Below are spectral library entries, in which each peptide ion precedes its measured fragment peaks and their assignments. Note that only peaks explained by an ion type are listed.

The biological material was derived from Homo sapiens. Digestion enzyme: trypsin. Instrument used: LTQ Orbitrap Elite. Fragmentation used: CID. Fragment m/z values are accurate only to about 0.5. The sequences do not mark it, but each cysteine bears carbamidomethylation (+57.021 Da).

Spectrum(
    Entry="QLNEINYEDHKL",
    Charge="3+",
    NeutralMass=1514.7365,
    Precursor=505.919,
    peak_list=[(338.11, 233, "b3-H2O"), (402.62, 455, "y6++"), (459.80, 739, "y7++"), (512.25, 336, "y4"), (516.28, 406, "y8++"), (624.30, 211, "y5-NH3"), (637.90, 1000, "y10++"), (641.31, 860, "y5"), (692.86, 235, "b11++"), (694.44, 344, "y11++ or b6-H2O"), (804.37, 164, "y6")]
)
P(correct): 99%